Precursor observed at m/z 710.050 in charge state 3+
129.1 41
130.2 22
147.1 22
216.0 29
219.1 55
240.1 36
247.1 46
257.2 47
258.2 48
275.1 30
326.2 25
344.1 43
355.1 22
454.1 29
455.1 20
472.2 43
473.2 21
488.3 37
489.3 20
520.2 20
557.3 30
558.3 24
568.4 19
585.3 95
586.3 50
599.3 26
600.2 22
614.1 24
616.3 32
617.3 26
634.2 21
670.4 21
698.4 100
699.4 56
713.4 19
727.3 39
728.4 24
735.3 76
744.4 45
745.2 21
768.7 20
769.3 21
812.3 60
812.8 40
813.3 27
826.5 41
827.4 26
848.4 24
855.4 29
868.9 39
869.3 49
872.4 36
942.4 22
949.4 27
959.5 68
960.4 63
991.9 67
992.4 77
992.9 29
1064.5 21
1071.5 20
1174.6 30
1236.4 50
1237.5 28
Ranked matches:
1. KTEILLQQSQSQQQNVQK, very high, 99%
Molecular formula: C89H154N28O32
Explained intensity: 41%
Protein match: Chromosome segregation ATPase-like protein (Tery_1497, Q115P0)
Location: 1068-1085
Organism: Trichodesmium erythraeum
Observed mass: 2127.128 Da
Order not fixed by the main ion series: K1-I4, S9-Q10, N15-V16
Fragment ions: 129.1: y(1)-H2O; 147.1: y(1); 257.2: y(2)-H2O; 275.1: y(2); 472.2: b(4); 488.3: y(4); 568.4: b(5)-NH3; 585.3: b(10)++ or b(5); 599.3: y(5)-NH3; 616.3: y(5); 670.4: a(6); 698.4: b(6); 699.4: b(6) iso1; 744.4: y(6); 745.2: y(6) iso1; 826.5: b(7); 827.4: b(7) iso1; 855.4: y(7)-NH3; 872.4: y(7); 942.4: y(8)-NH3; 959.5: y(8); 991.9: b(17)++; 1174.6: y(10)

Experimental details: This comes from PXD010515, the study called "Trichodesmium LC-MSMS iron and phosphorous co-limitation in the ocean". The biological source of the sample is Trichodesmium erythraeum IMS101. The sample: strain: IMS101. Cleavage enzyme: trypsin. Instrument used: Orbitrap Fusion. Fragment m/z values are accurate only to about 0.5.